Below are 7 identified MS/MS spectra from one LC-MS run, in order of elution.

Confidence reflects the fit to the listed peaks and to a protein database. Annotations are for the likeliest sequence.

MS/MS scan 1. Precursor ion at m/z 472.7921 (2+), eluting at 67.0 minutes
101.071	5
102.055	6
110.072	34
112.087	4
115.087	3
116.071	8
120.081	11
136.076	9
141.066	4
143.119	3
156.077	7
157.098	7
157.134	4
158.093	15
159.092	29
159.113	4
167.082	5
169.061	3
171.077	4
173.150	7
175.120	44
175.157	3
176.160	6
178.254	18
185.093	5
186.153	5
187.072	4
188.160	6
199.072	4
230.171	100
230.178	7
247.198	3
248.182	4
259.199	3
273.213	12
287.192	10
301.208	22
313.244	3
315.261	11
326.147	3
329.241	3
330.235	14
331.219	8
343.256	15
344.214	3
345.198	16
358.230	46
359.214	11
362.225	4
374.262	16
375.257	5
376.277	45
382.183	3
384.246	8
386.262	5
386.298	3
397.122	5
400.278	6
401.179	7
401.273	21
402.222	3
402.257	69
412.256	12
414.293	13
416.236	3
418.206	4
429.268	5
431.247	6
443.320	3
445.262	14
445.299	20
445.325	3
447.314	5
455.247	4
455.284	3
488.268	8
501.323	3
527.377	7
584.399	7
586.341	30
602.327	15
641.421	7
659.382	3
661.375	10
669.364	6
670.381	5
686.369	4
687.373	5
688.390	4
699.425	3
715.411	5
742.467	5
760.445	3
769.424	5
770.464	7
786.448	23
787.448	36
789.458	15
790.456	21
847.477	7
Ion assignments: imm(E) 102.055 | imm(R-NH3) 112.087 | y1-NH3 158.093 | y1 175.120 | cleaved tag 230.171 | a1 315.261 | b1 343.256 | a2 386.298 | y4-NH3 401.179 | b2 414.293 | y4 418.206 | b3 527.377 | b4 584.399 | y6 602.327 | b5 641.421 | a6 742.467 | b6 770.464
Call: (+229.16)-IALGGER, probability 0.90
Cleavages seen: 6 of 6

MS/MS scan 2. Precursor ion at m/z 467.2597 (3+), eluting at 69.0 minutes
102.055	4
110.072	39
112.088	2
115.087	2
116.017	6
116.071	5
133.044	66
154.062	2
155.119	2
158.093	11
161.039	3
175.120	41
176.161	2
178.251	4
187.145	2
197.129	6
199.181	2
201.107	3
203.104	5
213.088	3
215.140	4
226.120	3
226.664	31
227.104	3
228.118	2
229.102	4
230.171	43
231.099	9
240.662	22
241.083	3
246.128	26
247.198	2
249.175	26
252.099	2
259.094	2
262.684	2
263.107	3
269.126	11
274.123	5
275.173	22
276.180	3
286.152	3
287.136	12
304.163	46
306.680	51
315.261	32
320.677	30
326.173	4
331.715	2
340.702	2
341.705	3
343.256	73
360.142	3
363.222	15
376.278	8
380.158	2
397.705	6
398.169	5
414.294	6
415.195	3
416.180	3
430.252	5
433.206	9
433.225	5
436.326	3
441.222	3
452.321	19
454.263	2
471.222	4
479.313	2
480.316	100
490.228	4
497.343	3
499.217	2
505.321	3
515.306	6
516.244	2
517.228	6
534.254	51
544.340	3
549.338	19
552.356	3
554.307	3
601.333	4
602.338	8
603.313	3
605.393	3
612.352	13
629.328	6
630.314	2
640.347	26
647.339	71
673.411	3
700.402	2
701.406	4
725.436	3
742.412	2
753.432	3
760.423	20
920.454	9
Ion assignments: imm(E) 102.055 | imm(H) 110.072 | imm(R-NH3) 112.088 | imm(C(cam)) 133.044 | y1-NH3 158.093 | y1 175.120 | int LT-CO 187.145 | int LT-H2O 197.129 | int TE-CO 203.104 | int TE-H2O 213.088 | int LT 215.140 | cleaved tag 230.171 | int TE 231.099 | b2(2+) 240.662 | int EE-H2O 241.083 | int C(+57.02)I-CO 246.128 | int EE 259.094 | int C(+57.02)I 274.123 | y2-H2O 286.152 | y2-NH3 287.136 | y2 304.163 | a1 315.261 | b3(2+) 320.677 | b1 343.256 | int TEE 360.142 | y3-H2O 415.195 | y3-NH3 416.180 | y3 433.206 | a2 452.321 | b2 480.316 | y4-H2O 516.244 | y4-NH3 517.228 | y4 534.254 | a3 612.352 | y5-H2O 629.328 | y5-NH3 630.314 | b3 640.347 | y5 647.339 | a4 725.436 | y6-H2O 742.412 | b4 753.432 | y6 760.423 | y7 920.454
Call: (+229.16)-IHC(+57.02)ILTEER, probability 0.99
Cleavages seen: 8 of 8

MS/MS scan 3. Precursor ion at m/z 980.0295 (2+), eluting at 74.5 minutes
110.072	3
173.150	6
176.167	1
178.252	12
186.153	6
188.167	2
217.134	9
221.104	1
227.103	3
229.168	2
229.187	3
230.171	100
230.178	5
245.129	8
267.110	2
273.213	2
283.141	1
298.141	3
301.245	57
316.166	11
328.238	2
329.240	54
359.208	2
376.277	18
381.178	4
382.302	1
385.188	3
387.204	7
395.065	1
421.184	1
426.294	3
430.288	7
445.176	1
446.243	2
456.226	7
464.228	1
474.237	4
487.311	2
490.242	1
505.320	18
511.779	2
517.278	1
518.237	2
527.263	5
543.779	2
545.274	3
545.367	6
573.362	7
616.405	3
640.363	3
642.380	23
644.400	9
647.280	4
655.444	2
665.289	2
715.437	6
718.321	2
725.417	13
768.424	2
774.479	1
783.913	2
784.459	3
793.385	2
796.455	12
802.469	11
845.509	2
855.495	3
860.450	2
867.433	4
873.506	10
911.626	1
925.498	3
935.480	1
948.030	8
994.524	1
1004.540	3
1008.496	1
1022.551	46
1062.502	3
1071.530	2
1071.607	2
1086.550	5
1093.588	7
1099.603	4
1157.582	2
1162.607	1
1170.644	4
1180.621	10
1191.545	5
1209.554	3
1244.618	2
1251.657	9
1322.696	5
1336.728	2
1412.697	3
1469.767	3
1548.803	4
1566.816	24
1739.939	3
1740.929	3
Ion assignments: imm(H) 110.072 | cleaved tag 230.171 | int APE 298.141 | a1 301.245 | int PFA 316.166 | b1 329.240 | y1 376.277 | int PFAA 387.204 | b2 426.294 | int PEAM(+15.99) 445.176 | int PFAAS 474.237 | y2-H2O 487.311 | y2 505.320 | y7-CH4SO(2+) 511.779 | y7(2+) 543.779 | int PFAASA 545.274 | a3 545.367 | b3 573.362 | a4 616.405 | y3 642.380 | b4 644.400 | b5 715.437 | y4-CH4SO 725.417 | a6 774.479 | b6-H2O 784.459 | y5-CH4SO 796.455 | b6 802.469 | a7 845.509 | b7-H2O 855.495 | y5 860.450 | b7 873.506 | y6-CH4SO 925.498 | p-CH4SO(2+) 948.030 | y7-CH4SO 1022.551 | a9 1071.607 | y7 1086.550 | y8-CH4SO 1093.588 | b9 1099.603 | y8 1157.582 | b10 1170.644 | y9-CH4SO 1180.621 | y9 1244.618 | y10-CH4SO 1251.657 | y11-CH4SO 1322.696 | y12-CH4SO 1469.767 | y13-CH4SO 1566.816
Call: (+229.16)-VPFAASAPEAM(+15.99)HEK(+229.16), probability 0.99
Cleavages seen: 12 of 13

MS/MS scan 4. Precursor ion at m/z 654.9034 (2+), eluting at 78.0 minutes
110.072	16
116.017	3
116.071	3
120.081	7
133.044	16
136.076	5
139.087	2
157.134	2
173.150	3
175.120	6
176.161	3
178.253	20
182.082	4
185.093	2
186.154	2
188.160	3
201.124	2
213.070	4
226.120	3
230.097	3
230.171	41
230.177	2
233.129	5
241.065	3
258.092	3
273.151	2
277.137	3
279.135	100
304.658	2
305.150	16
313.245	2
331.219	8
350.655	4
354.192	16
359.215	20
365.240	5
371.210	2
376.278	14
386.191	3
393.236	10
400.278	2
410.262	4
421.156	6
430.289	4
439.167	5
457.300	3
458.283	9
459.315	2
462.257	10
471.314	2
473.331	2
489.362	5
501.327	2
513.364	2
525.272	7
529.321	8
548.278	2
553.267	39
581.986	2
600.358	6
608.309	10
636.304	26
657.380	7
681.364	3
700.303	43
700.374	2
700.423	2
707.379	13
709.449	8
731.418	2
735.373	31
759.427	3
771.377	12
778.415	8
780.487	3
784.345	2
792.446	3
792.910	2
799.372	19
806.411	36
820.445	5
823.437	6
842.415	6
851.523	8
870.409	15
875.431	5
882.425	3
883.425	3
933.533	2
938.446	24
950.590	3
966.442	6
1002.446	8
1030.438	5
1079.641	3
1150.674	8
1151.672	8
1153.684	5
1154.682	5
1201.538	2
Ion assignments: imm(Y) 136.076 | cleaved tag 230.171 | a1 331.219 | b1 359.215 | y1 376.278 | a2 430.289 | b2 458.283 | y2 489.362 | a3 501.327 | b3 529.321 | b4 600.358 | b5 657.380 | y4 709.449 | y5 780.487 | a6 792.446 | b6 820.445 | y6 851.523 | b7 933.533 | y7 950.590
Call: (+229.16)-EVAAGYLK(+229.16), probability 0.90
Cleavages seen: 7 of 7

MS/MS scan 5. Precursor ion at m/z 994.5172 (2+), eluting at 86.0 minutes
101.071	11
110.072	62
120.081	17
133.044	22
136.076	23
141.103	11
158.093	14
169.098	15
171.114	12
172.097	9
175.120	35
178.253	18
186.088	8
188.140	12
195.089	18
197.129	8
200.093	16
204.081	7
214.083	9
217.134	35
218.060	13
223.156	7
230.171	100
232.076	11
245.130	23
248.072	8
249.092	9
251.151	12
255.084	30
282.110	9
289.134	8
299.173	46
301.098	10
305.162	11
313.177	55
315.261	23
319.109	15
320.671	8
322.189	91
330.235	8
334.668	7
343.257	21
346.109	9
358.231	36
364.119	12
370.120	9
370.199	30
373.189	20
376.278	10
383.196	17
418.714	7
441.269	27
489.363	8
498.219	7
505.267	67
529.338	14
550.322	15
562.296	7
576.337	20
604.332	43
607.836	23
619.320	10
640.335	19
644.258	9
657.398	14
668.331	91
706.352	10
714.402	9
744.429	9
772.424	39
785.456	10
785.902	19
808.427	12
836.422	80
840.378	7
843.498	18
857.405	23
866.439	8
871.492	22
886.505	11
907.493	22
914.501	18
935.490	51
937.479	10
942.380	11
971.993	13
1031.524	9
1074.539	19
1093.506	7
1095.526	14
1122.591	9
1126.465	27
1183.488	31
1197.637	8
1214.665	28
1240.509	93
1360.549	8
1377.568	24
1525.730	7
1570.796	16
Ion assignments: imm(Q) 101.071 | imm(H) 110.072 | imm(F) 120.081 | y1-NH3 158.093 | y1 175.120 | cleaved tag 230.171 | y2-NH3 305.162 | a1 315.261 | y2 322.189 | b1 343.257 | b2 529.338 | b3 657.398 | b4 785.456 | y8 866.439 | a5 886.505 | b5 914.501 | y9 937.479 | y10 1074.539 | b7 1122.591
Call: (+229.16)-LWQQEHASSLAADFR, probability 0.99
Cleavages seen: 9 of 14

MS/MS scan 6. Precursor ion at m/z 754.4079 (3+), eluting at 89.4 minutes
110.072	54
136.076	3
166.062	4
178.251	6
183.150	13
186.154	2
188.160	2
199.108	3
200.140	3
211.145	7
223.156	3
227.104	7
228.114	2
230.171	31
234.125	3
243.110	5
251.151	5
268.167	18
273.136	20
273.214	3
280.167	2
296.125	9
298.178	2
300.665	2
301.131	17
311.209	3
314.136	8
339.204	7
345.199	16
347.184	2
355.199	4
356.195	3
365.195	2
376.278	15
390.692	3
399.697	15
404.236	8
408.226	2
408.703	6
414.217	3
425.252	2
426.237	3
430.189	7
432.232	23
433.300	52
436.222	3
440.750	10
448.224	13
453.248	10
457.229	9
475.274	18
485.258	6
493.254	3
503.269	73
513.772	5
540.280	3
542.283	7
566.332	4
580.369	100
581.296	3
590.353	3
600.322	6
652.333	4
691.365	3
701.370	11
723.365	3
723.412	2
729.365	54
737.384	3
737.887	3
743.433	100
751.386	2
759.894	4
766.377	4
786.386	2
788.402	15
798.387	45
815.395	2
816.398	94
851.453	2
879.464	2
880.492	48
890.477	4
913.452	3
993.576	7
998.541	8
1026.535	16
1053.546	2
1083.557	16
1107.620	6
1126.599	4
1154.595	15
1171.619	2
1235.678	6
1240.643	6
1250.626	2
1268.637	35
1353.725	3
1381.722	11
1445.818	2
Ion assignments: imm(H) 110.072 | imm(Y) 136.076 | int PL-CO 183.150 | int PE-CO 199.108 | int PL 211.145 | int IH-CO 223.156 | int PE 227.104 | cleaved tag 230.171 | int GAN 243.110 | int IH 251.151 | int PLG 268.167 | int HY-CO 273.136 | int SPL-H2O 280.167 | int PES-H2O 296.125 | int SPL 298.178 | int HY 301.131 | int PES 314.136 | int PLGA 339.204 | b1 345.199 | int SPLG 355.199 | int LGAN 356.195 | int NIH 365.195 | y1 376.278 | a2 404.236 | b2-H2O 414.217 | b2 432.232 | y2 433.300 | y5(2+) 440.750 | int PLGAN 453.248 | a3 475.274 | b3-H2O 485.258 | b3 503.269 | int PLGANI 566.332 | y3 580.369 | int PESPLG 581.296 | b4 600.322 | a5 701.370 | y11(2+) 723.412 | b5 729.365 | y4 743.433 | b13-NH3(2+) 751.386 | b13(2+) 759.894 | a6 788.402 | b6-H2O 798.387 | b6 816.398 | y5 880.492 | b7 913.452 | y6 993.576 | a8 998.541 | b8 1026.535 | b9 1083.557 | y7 1107.620 | a10 1126.599 | b10 1154.595 | y9 1235.678 | a11 1240.643 | b11-H2O 1250.626 | b11 1268.637 | a12 1353.725 | b12 1381.722 | y11 1445.818
Call: (+229.16)-DSAPESPLGANIHYFGK(+229.16), probability 0.99
Cleavages seen: 16 of 16

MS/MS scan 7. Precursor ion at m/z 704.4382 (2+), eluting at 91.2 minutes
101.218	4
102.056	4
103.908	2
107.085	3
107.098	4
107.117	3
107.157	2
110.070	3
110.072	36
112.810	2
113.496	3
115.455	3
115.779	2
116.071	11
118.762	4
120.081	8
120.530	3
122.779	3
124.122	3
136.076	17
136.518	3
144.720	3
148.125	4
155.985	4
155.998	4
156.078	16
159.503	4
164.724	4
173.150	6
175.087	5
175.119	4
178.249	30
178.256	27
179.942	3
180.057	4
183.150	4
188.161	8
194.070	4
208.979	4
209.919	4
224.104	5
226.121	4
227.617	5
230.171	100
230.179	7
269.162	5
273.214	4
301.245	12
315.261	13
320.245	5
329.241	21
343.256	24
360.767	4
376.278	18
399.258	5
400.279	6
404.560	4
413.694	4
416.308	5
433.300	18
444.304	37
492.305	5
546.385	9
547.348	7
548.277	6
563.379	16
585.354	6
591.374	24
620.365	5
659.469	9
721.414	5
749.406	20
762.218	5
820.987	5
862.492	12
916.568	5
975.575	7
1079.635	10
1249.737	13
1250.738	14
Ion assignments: imm(E) 102.056 | imm(Y) 136.076 | cleaved tag 230.171 | a1 301.245 | b1 329.241 | y1 376.278 | y2 433.300 | b2 492.305 | y3 546.385 | b3 620.365 | y4 659.469 | a4 721.414 | b4 749.406 | b5 862.492 | y6 916.568 | b6 975.575 | y7 1079.635
Call: (+229.16)-VYQELIGK(+229.16), probability 0.99
Cleavages seen: 7 of 7

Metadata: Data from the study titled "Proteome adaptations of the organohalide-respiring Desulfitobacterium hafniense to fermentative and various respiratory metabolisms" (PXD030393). Species: Desulfitobacterium hafniense DCB-2. Protein cleavage by trypsin. Spectra were acquired by HCD fragmentation; the instrument was Orbitrap Fusion Lumos.